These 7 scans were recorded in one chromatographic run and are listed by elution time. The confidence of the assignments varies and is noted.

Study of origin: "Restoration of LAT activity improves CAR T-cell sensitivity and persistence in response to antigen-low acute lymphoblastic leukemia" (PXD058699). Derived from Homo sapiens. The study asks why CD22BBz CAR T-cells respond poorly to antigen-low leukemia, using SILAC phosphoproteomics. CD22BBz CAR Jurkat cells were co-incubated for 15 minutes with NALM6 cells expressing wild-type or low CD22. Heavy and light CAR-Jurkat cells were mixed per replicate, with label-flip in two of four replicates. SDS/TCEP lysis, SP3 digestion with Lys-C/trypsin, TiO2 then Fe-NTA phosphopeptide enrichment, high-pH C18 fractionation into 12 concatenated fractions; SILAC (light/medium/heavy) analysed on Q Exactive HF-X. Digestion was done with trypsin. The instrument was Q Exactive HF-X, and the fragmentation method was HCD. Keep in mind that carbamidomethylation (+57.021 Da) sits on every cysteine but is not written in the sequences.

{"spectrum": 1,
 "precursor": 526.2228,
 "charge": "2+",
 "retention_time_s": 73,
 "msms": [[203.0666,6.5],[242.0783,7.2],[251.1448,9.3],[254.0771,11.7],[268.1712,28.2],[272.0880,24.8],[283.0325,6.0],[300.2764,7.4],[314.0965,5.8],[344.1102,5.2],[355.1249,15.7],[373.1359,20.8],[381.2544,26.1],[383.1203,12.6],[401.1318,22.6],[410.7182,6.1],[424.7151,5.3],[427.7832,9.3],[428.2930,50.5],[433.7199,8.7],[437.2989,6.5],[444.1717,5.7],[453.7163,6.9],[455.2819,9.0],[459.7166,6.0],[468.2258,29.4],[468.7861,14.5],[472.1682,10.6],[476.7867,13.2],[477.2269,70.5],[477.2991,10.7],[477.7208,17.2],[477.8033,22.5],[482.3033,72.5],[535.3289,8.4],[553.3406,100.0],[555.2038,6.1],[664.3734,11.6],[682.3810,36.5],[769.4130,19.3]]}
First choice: S[+79.9663]DSEATISR[+6.0201] (fair, 75%); alternatively SDS[+79.9663]EATISR[+6.0201] (speculative, 25%)
Identified fragments for the leading candidate:
203.07 int(DS)
251.14 y2-NH3
268.17 y2
272.09 b3-H3PO4
283.03 b2
381.25 y3
401.13 b4-H3PO4
433.72 y8-H2O++
472.17 b5-H3PO4
482.30 y4
535.33 y5-H2O
553.34 y5
664.37 y6-H2O
682.38 y6
769.41 y7

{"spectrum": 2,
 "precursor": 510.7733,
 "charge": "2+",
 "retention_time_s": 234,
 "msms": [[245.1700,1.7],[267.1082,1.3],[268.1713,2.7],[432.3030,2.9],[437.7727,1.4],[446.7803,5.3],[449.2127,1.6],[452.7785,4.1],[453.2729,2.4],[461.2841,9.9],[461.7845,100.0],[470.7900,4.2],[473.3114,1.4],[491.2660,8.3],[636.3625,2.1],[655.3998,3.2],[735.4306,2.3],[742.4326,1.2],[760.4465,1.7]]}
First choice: GLVR[+6.0201]PGS[+79.9663]SR[+6.0201] (fair, 70%); alternatively none of these (speculative, 30%)
Identified fragments:
268.17 y2
432.30 b4
461.78 parent-H3PO4++
491.27 y5-H3PO4
655.40 b7-H3PO4
742.43 b8-H3PO4

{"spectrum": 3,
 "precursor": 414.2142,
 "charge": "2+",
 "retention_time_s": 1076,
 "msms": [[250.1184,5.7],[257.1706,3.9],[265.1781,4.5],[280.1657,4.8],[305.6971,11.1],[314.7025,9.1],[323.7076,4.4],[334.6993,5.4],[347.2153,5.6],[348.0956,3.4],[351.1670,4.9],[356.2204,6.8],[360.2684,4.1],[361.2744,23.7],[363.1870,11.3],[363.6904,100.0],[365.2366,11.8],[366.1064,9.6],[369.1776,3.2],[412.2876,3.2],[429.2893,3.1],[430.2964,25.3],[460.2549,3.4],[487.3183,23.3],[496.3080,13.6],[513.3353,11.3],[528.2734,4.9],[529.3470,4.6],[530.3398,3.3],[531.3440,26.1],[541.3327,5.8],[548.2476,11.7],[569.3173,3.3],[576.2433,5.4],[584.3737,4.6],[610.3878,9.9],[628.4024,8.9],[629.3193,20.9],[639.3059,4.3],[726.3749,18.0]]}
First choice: TPTS[+79.9663]PIK[+4.0251] (fair, 70%); alternatively TPTS[+79.9663]PLK[+4.0251] (speculative, 25%)
Identified fragments for the leading candidate:
314.70 y6-H3PO4++
348.10 int(PTS[+79.9663]-H2O)
361.27 y3
363.69 y6++
366.11 int(PTS[+79.9663])
369.18 b4-H3PO4
430.30 y4-H3PO4
528.27 y4
531.34 y5-H3PO4
576.24 int(PTS[+79.9663]PI)
628.40 y6-H3PO4
629.32 y5
726.37 y6

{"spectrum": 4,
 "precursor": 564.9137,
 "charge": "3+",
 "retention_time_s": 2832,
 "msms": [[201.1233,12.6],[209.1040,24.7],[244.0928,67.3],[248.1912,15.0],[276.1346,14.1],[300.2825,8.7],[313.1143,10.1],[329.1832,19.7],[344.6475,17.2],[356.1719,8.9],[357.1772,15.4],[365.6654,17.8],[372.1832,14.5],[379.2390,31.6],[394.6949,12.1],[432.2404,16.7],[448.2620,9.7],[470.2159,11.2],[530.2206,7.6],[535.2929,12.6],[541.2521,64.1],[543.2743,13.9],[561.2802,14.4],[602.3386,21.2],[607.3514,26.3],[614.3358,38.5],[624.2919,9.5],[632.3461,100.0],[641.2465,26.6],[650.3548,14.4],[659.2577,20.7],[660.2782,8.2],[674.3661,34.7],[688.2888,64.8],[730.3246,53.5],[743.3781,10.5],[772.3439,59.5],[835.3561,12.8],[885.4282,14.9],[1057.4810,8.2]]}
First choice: AHFNAM[+15.9949]FQPSS[+79.9663]PTR[+6.0201] (good, 90%); alternatively AHFNAM[+15.9949]FQPS[+79.9663]SPTR[+6.0201] (speculative, 5%)
Identified fragments for the leading candidate:
209.10 b2
276.13 int(FQ)
344.65 b6++
356.17 b3
365.67 y6++
379.24 y3
448.26 y4-H3PO4
470.22 b4
535.29 y5-H3PO4
541.25 b5
624.29 b6-CH4SO
632.35 y6-H3PO4
660.28 y11-H2O++
688.29 b6
730.32 y6
835.36 b7

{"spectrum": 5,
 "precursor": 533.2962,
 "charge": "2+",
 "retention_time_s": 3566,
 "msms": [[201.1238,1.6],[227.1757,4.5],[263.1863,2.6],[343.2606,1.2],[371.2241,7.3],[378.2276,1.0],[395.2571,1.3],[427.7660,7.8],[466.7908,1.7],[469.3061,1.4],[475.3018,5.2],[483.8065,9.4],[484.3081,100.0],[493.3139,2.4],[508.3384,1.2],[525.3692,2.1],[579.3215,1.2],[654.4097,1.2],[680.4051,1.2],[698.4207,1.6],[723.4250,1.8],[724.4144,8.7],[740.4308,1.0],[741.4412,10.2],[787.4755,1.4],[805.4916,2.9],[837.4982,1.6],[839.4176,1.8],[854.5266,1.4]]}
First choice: ILSES[+79.9663]LR[+6.0201]R[+6.0201] (good, 95%)
Identified fragments:
201.12 int(LS)
227.18 b2
263.19 y4-H3PO4++
343.26 y2
371.22 y6-H3PO4++
427.77 y7-H3PO4++
484.31 parent-H3PO4++
525.37 y4-H3PO4
654.41 y5-H3PO4
741.44 y6-H3PO4
787.48 b7-H3PO4
839.42 y6
854.53 y7-H3PO4

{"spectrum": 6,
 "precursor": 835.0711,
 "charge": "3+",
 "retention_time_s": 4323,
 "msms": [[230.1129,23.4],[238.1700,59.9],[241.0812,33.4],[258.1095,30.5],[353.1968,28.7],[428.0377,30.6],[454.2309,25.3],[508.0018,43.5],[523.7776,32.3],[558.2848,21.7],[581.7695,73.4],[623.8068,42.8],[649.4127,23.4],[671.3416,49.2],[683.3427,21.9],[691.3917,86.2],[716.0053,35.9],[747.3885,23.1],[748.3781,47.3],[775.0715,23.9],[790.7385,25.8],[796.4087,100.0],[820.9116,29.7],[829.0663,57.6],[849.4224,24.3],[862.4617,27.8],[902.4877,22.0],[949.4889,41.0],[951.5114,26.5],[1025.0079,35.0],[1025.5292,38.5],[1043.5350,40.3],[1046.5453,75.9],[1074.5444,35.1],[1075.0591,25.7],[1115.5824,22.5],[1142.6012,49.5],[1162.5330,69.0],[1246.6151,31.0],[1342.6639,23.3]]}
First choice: QEVM[+15.9949]VR[+6.0201]PPTVMS[+79.9663]PSGNPQLDSK[+4.0251] (firm, 99%)
Identified fragments:
230.11 a2
238.17 y2
241.08 b2-NH3
258.11 b2
353.20 y3
454.23 int(PQLD)
523.78 y10++
558.28 y11-H3PO4++
623.81 y12-H3PO4++
691.39 y6
747.39 b6-H2O
748.38 b6-NH3
820.91 y16-H3PO4++
829.07 parent-H2O+++
862.46 b7
949.49 y9
951.51 y18-H3PO4++
1043.54 b9-NH3
1046.55 y10
1142.60 b10-NH3
1246.62 y12-H3PO4

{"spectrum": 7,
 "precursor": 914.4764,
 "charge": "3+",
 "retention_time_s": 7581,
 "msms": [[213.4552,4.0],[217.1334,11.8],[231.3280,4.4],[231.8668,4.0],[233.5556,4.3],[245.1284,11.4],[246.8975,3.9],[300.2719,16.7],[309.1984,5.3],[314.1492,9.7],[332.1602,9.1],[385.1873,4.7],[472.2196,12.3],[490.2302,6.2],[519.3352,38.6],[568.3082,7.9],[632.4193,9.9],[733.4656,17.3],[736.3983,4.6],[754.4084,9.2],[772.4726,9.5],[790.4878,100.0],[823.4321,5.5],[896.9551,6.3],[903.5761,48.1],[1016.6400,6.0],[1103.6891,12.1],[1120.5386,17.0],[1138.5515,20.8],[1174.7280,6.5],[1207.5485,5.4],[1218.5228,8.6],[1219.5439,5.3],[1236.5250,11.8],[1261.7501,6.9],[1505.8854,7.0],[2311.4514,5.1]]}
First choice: GPLQTASVS[+79.9663]PSMPFSASLLGTLPIGAR[+6.0201] (good, 90%); alternatively GPLQTASVSPS[+79.9663]MPFSASLLGTLPIGAR[+6.0201] (speculative, 5%)
Identified fragments for the leading candidate:
217.13 int(PF-CO)
245.13 int(PF)
309.20 y3
314.15 int(PFS-H2O)
332.16 int(PFS)
490.23 int(PFSAS)
519.34 y5
568.31 b6
632.42 y6
733.47 y7
736.40 b8-H2O
754.41 b8
772.47 y8-H2O
790.49 y8
823.43 b9-H3PO4
903.58 y9
1103.69 y11
1138.55 b12-H3PO4
1174.73 y12
1218.52 b12-H2O
1236.53 b12
1261.75 y13
1505.89 y15